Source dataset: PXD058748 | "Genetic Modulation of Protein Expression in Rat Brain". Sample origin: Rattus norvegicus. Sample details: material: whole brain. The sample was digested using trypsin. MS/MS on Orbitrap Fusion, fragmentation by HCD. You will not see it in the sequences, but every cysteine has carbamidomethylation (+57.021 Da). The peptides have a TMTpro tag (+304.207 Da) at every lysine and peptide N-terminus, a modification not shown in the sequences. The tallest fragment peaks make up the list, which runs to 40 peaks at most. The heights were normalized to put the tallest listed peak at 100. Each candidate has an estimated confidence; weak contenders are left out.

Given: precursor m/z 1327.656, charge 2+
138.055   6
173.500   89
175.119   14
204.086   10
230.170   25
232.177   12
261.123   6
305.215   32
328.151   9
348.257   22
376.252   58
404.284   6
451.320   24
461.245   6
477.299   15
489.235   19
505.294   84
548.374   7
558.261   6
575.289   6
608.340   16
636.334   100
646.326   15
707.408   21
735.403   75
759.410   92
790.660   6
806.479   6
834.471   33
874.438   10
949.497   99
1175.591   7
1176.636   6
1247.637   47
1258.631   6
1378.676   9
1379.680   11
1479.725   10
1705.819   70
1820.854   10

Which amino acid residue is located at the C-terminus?
Arginine, written R.

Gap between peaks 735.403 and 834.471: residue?
Difference 99.068, in line with valine (V) (residue mass 99.068).

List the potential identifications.
AEMVVDPETMPYLDIANQTGR (confidence 99%)

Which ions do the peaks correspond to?
y1 = 175.119; PY internal = 261.123; whole tag = 305.215; PET internal = 328.151; a1 = 348.257; b1 = 376.252; y4 = 461.245; a2 = 477.299; PYLD internal = 489.235; b2 = 505.294; y5-NH3 = 558.261; y5 = 575.289; a3 = 608.340; b3 = 636.334; y6 = 646.326; a4 = 707.408; b4 = 735.403; y7 = 759.410; a5 = 806.479; b5 = 834.471; y8 = 874.438; b6 = 949.497; b8 = 1175.591; y11 = 1247.637; b9-H2O = 1258.631; y12 = 1378.676; y12 M+1 = 1379.680; y13 = 1479.725; y15 = 1705.819; y16 = 1820.854

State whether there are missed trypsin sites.
No missed cleavages.